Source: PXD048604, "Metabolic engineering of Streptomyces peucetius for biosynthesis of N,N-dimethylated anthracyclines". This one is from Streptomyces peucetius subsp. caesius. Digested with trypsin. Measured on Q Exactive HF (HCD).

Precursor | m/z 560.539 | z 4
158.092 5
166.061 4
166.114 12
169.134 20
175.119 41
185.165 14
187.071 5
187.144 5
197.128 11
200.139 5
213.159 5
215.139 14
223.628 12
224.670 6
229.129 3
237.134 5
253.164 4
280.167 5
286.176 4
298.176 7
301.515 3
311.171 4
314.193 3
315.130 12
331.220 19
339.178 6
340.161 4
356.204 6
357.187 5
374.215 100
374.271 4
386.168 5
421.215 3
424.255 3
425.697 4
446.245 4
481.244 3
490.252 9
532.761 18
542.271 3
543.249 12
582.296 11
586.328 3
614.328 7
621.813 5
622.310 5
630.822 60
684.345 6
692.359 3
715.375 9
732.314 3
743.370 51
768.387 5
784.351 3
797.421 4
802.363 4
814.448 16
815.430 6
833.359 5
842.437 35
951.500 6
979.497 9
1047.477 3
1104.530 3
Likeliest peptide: LRESGAEVHPVTLTGMDDRR
Posterior probability: 0.99
Mods: none | Calculated mass: 2238.1175 Da | Cleavages seen: 10 of 19 | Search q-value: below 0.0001 | Precursor neutral mass: 2238.127 Da
Annotation:
175.119 → y1
331.220 → y2
166.114 → y2^2+
446.245 → y3
223.628 → y3^2+
425.697 → y7^2+
532.761 → y9^2+
582.296 → y10^2+
630.822 → y11^2+
614.328 → b6
743.370 → b7
842.437 → b8
979.497 → b9
490.252 → b9^2+
158.092 → y1-NH3
314.193 → y2-NH3
732.314 → y6-NH3
833.359 → y7-NH3
621.813 → y11-H2O^2+
622.310 → y11-NH3^2+
253.164 → b2-NH3
481.244 → b9-H2O^2+
586.328 → a6
715.375 → a7
814.448 → a8
951.500 → a9
169.134 → internal PV-CO
187.144 → internal TL-CO
197.128 → internal PV
215.139 → internal TL
237.134 → internal VH
280.167 → internal PVT-H2O
298.176 → internal PVT